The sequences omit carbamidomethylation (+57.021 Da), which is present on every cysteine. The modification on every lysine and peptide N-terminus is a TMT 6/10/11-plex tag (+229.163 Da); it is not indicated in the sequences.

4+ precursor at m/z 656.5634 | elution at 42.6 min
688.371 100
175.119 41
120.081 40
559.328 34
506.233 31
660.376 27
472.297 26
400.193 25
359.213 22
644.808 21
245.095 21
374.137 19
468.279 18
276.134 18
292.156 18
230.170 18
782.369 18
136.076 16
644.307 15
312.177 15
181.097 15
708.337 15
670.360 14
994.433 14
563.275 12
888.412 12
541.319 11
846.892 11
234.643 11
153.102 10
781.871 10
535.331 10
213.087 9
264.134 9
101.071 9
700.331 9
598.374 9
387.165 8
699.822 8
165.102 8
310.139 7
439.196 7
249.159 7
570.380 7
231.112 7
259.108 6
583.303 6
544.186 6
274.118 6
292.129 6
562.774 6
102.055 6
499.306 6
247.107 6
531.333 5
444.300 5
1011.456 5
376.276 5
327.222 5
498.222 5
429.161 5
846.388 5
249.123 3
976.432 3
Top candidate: ELSEPM(+15.99)EFQYLPDTDDRHR
Chance of being right: 99%
PTMs: oxidation on M6 | Formula: C110[13C]4H172N29[15N]O39S | Mass error: +0.8 ppm | Intensity explained: 81% | Protein match: Transcription factor p65 (Rela, Q7TQN4) | Residues: 279-297 | Taxon: Rattus norvegicus | Order not shown by the fragments: P5-M6, P12-D13, T14-D15
Marked peaks:
101.07 → imm Q
102.06 → imm E
120.08 → imm F
136.08 → imm Y
175.12 → y1
213.09 → int. PD
230.17 → tag ion
234.64 → y3^2
245.10 → int. PM(+15.99)
264.13 → int. QY-28
276.13 → int. FQ
292.13 → int. QY
292.16 → y4^2
312.18 → y2
359.21 → b1
374.14 → int. EPM(+15.99)
387.17 → int. DDR
400.19 → y6^2
429.16 → int. PDTD
439.20 → int. FQY
444.30 → a2
468.28 → y3
472.30 → b2
506.23 → y8^2
531.33 → a3
541.32 → b3-18
544.19 → int. PDTDD
559.33 → b3
562.77 → y9^2
583.30 → y4
644.31 → y10^2
644.81 → y10^2 13C
660.38 → a4
670.36 → b4-18
688.37 → b4
699.82 → y11-17^2
708.34 → y11^2
781.87 → y12^2
782.37 → y12^2 13C
846.39 → y13^2
994.43 → y8-17
1011.46 → y8

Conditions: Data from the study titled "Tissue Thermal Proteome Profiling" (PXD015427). Sample source (organism): Rattus norvegicus. Digestion: trypsin. Peptides were fragmented with HCD and the spectra were recorded on Q Exactive.